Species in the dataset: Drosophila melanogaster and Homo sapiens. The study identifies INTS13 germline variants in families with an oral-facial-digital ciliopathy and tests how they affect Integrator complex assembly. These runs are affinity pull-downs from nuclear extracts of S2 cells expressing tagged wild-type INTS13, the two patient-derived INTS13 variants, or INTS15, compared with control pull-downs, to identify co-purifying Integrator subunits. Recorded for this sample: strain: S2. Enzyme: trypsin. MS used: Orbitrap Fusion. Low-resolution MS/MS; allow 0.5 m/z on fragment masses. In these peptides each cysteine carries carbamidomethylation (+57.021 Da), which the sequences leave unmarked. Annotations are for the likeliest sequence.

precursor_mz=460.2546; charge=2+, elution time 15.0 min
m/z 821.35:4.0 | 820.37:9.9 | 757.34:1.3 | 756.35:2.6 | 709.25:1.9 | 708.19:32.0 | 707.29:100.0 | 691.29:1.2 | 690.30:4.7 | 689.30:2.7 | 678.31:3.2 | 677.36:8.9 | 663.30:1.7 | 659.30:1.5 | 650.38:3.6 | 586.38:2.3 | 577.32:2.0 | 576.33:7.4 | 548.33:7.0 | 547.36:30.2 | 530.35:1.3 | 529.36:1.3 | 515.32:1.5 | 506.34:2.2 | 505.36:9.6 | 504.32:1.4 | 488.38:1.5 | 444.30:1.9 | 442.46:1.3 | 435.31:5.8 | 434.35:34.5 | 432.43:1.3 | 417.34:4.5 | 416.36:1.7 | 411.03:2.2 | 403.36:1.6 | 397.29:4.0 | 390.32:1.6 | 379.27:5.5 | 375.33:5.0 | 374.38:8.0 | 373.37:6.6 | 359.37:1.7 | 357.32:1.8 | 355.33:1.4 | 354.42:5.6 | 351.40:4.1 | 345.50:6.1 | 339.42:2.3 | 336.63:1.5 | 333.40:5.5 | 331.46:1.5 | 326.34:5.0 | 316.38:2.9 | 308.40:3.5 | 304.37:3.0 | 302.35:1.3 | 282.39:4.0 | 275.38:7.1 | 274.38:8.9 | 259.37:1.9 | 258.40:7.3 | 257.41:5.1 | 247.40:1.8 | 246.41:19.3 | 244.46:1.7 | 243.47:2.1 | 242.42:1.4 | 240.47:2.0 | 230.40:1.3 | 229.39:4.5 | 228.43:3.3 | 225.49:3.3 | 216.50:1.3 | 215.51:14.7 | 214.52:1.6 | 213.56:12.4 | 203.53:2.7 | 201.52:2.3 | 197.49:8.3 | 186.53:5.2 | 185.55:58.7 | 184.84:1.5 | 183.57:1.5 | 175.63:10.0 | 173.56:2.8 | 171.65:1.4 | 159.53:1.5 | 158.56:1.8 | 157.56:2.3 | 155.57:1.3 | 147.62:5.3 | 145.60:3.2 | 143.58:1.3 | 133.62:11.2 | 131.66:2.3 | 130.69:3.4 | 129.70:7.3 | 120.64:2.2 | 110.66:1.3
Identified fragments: 246.41 (y2); 333.40 (y3); 434.35 (y4); 547.36 (y5); 274.38 (y5^2); 707.29 (y6); 820.37 (y7); 213.56 (b2); 373.37 (b3); 417.34 (y4-NH3); 185.55 (a2); 435.31 (y4 13C); 548.33 (y5 13C); 708.19 (y6 13C); 821.35 (y7 13C)
Peptide: VICITSAR (0.99)
Formula: C38H70N12O12S | Calculated monoisotopic mass: 918.4957 Da | Precursor error: -1.1 ppm | Matched intensity: 54% | Cleavages seen: 6 of 7 | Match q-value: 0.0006 | Source protein: Protein asunder (Asun, Q9VEX5) | Location: 171-178 | Organism: Drosophila melanogaster | Precursor neutral mass: 918.495 Da